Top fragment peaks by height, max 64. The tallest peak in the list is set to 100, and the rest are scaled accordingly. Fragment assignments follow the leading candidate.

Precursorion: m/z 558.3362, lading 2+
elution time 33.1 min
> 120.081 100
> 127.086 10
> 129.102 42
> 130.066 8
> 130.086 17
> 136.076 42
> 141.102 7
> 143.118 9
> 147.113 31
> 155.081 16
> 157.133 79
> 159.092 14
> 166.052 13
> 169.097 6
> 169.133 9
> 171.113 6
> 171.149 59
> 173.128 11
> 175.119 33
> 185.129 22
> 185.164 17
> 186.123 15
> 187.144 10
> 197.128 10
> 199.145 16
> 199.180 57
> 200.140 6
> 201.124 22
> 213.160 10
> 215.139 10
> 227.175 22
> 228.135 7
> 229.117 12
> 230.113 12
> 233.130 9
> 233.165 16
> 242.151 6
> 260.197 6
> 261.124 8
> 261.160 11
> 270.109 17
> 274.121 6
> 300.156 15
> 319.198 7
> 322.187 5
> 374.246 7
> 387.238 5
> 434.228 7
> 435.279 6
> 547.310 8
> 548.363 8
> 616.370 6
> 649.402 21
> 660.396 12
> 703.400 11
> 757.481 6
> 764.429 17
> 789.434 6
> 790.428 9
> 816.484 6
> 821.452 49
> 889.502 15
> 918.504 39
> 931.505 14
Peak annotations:
| m/z | ion |
|---|---|
| 147.113 | y(1) |
| 319.198 | y(3) |
| 434.228 | y(4) |
| 547.310 | y(5) |
| 660.396 | y(6) |
| 889.502 | y(8) |
| 227.175 | b(2) |
| 129.102 | y(1)-H2O |
| 130.086 | y(1)-NH3 |
| 200.140 | y(2)-H2O |
| 201.124 | y(2)-NH3 |
| 322.187 | y(6)-NH3²⁺ |
| 199.180 | a(2) |
Possible peptides:
1) LLTQLLDTAK	99%
Calculated mass: 1114.6598 Da; Mass error: -1.7 ppm; Cleavages seen: 6 of 9; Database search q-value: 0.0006; Observed mass: 1114.658 Da
Probable second peptide in the scan: VVPGDTLLFR, charge 2, m/z 558.82; its peaks: y(1) 175.119, b(2) 199.145, y(5) 649.402, y(6) 764.429, y(7) 821.452, y(8) 918.504

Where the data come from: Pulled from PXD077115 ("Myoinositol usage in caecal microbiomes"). Sample species: Gallus gallus. The sample: material: enrichment culture cell pellet from caecal digesta; treatment: 13C-labelled myo-inositol, 1 mM; dose: 1 mM; time: 8 hour incubation; medium: anaerobic minimal medium, 39 °C. The protease used was trypsin. The spectra come from Q Exactive HF, and fragmentation was by HCD.